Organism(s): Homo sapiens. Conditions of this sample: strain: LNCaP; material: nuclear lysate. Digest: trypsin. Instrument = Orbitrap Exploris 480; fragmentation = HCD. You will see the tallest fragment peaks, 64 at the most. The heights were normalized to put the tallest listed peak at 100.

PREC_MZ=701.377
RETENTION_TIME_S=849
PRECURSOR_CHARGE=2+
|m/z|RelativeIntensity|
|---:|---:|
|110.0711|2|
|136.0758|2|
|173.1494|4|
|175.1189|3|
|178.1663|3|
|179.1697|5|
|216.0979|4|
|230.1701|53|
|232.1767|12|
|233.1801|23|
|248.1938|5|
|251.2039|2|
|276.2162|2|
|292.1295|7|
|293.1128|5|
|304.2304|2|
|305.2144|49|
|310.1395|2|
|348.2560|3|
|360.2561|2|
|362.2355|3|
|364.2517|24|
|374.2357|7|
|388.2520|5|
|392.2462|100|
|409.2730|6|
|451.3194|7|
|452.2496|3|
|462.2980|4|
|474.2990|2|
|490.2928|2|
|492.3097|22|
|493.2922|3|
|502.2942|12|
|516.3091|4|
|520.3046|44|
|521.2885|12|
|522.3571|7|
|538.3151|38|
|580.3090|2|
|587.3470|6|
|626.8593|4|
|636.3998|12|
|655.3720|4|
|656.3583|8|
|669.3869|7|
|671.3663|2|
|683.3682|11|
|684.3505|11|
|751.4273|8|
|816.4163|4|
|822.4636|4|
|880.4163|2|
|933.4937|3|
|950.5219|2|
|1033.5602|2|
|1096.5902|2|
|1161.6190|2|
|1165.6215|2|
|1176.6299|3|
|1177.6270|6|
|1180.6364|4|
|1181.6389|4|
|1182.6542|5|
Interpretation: [TMTpro]-M[Oxidation]QAN[Deamidated]NAK[TMTpro] - 85%
Modifications: a TMTpro tag on the N-terminus, oxidation on M1, deamidation on N4 and a TMTpro tag on K7 | Monoisotopic mass: 1400.7579 Da | Source protein: Large ribosomal subunit protein eL29 (RPL29, P47914) | Taxon: Homo sapiens | Precursor neutral mass: 1400.739 Da | Order taken from the database: none
Fragment assignments: cleaved tag = 305.2144 | y(3) = 636.3998 | y(4) = 751.4273 | parent-64^2 = 669.3869 | y(2) = 522.3571 | y(1) = 451.3194 | b(3)-64 = 587.3470 | b(2)-64 = 516.3091 | y(5) = 822.4636 | b(5)-64 = 816.4163 | y(6)-17 = 933.4937 | b(1) = 452.2496 | b(2) = 580.3090 | y(6) = 950.5219 | b(5) = 880.4163